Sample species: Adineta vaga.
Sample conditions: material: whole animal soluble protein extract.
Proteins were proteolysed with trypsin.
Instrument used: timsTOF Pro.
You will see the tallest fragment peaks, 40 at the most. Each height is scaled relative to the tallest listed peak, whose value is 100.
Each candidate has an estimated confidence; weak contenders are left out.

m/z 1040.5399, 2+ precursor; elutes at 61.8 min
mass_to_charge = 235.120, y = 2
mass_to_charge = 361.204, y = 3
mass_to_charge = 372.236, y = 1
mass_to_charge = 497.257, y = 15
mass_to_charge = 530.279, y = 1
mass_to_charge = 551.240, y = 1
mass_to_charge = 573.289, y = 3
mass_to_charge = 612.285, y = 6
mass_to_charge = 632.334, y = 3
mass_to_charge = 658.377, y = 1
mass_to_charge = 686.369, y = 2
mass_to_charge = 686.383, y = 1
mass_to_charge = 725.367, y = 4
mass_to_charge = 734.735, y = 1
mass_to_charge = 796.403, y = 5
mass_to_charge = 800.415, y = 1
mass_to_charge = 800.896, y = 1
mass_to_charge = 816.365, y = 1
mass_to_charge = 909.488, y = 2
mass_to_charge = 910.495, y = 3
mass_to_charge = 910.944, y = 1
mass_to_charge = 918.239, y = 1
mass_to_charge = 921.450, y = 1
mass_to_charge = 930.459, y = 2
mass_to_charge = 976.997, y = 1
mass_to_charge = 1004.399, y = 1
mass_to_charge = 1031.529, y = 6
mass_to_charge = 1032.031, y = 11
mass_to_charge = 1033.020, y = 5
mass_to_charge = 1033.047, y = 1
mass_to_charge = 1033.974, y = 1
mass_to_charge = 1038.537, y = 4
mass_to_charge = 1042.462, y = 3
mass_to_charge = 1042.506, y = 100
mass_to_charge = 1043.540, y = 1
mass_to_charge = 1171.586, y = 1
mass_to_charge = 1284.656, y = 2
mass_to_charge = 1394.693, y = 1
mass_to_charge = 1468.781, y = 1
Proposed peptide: KLESDINELEIALDHANR
Certainty: confident, 99%
Modified residues: none
Bonds covered: 9 of 17
Marked peaks: 497.26 = y4, 573.29 = b5, 612.29 = y5, 658.38 = a6, 686.37 = b6, 725.37 = y6, 796.40 = y7, 800.42 = b7, 909.49 = y8, 910.94 = y16-H2O 2+, 1031.53 = precursor-H2O 2+, 1032.03 = precursor-NH3 2+, 1038.54 = y9, 1171.59 = b10, 1284.66 = b11, 1394.69 = y12, 1468.78 = b13